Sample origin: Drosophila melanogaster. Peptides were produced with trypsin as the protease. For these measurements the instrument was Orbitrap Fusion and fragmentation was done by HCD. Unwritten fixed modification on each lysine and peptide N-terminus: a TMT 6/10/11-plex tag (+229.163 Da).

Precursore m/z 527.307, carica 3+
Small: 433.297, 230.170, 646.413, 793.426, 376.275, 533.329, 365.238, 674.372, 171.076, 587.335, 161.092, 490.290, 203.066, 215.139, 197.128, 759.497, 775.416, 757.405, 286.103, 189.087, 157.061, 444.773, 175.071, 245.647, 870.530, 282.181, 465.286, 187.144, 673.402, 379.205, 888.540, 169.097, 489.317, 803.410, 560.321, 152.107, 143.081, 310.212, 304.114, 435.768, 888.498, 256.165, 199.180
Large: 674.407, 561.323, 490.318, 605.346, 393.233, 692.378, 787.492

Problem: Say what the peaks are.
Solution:
ion	m/z
y1 +K	376.275
y2 +G	433.297
y3 +G	490.318
y4 +D	605.346
y5 +S	692.378
y6 +T	793.426
b1 +Y	393.233
b2 +P	490.290
b3 +A	561.323
b4 +L	674.407
b5 +L	787.492
b6 +T	888.540
y4-H2O	587.335
y5-H2O	674.372
y6-H2O	775.416
y7-H2O	888.498
b6-H2O	870.530
a1	365.238
a3	533.329
a4	646.413
a5	759.497
internal TS-CO	161.092
internal PA	169.097
internal TS-H2O	171.076
internal SD-CO	175.071
internal LT-CO	187.144
internal TS	189.087
internal LT-H2O	197.128
internal SD	203.066
internal LT	215.139
internal PAL	282.181
internal TSD-H2O	286.103
internal TSD	304.114
intact tag	230.170

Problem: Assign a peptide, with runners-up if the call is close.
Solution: YPALLTSDGGK [99%]